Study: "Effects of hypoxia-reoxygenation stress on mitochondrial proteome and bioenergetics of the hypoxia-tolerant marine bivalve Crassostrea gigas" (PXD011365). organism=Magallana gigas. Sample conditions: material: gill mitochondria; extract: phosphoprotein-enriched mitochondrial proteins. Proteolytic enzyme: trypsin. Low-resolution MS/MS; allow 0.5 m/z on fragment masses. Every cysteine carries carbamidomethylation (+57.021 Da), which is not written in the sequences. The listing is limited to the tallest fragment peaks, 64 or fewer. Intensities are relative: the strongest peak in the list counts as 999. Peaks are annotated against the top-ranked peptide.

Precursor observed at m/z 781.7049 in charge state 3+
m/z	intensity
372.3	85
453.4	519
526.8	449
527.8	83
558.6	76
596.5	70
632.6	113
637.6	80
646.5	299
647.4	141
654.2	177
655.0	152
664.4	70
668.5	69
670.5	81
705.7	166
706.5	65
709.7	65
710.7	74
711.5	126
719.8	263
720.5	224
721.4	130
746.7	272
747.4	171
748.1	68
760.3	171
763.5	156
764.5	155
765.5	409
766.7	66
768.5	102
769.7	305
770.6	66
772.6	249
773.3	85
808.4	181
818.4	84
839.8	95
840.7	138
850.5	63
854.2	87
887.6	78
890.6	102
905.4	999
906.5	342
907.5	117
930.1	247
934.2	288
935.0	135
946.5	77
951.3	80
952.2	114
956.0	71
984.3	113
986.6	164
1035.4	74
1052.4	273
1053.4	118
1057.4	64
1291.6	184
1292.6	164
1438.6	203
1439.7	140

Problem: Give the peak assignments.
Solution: 372.3 (y4) | 664.4 (y6) | 721.4 (y7) | 808.4 (y8) | 905.4 (y9) | 453.4 (y9++) | 1052.4 (y10) | 526.8 (y10++) | 763.5 (y14++) | 951.3 (y17++) | 818.4 (b8) | 946.5 (b9) | 1291.6 (b12) | 646.5 (b12++) | 1438.6 (b13) | 719.8 (b13++) | 768.5 (b14++) | 840.7 (b16++) | 986.6 (b18++) | 654.2 (b7-NH3) | 906.5 (y9 13C) | 1053.4 (y10 13C) | 1292.6 (b12 13C) | 1439.7 (b13 13C)

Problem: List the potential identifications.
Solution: AGEAIDNFKDMVFPSGYEPGAK
Confidence: near certain, 99%

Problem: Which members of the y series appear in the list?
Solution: y4, y6, y7, y8, y9, y10, y14 and y17.

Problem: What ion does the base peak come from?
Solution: You are looking at y9 at m/z 905.4, which corresponds to the last 9 residues (PSGYEPGAK), charge 1+.